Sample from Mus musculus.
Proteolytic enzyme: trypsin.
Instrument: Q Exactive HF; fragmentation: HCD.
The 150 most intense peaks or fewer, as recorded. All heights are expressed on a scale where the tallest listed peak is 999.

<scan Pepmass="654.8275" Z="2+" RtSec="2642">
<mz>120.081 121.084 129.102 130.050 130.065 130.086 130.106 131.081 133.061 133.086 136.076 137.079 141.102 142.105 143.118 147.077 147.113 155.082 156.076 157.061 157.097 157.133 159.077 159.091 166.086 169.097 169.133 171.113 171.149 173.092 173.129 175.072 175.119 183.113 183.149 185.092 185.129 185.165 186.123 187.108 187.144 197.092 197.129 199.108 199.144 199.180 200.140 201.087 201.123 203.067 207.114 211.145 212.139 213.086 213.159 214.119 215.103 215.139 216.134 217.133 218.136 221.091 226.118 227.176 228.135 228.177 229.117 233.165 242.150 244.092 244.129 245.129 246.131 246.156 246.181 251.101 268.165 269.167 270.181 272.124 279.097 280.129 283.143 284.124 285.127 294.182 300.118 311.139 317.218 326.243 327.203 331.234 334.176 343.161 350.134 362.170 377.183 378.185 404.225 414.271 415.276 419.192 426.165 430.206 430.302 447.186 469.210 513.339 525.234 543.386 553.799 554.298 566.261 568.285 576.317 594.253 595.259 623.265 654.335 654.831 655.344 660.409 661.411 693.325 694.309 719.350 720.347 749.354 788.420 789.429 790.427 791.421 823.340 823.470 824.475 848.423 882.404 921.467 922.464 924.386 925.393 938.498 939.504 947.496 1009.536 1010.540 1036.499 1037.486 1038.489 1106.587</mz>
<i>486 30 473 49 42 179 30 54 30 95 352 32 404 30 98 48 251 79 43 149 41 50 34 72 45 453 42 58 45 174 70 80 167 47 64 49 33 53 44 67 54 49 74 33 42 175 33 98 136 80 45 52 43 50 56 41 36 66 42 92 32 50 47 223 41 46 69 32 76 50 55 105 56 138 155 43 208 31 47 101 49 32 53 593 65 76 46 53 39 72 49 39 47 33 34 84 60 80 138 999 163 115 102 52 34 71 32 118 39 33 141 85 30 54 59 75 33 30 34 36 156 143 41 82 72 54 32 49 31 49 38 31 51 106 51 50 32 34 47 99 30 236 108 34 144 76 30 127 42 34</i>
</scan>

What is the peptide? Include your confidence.
SDPADYFVPAVK
Estimated confidence: 99%

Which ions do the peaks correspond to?
y1 (147.113), y2 (246.181), y3 (317.218), y4 (414.271), y5 (513.339), y6 (660.409), y7 (823.470), y8 (938.498), y9 (1009.536), y10 (1106.587), y10²⁺ (553.799), b2 (203.067), b3 (300.118), y1-H2O (129.102), y1-NH3 (130.086), y8-NH3 (921.467), a2 (175.072), a3 (272.124), precursor²⁺ (654.831), int VPA (268.165), int DPA (284.124), int ADY (350.134), int DYF (426.165), int PADY (447.186), int DYFV (525.234), int PADYF (594.253), int PADYFV (693.325), imm. F (120.081), imm. Y (136.076), imm. F isotope (121.084), imm. Y isotope (137.079), int VPA isotope (269.167), int DPA isotope (285.127), y4 isotope (415.276), y10²⁺ isotope (554.298), int PADYF isotope (595.259), y6 isotope (661.411), y7 isotope (824.475), y8 isotope (939.504), y9 isotope (1010.540)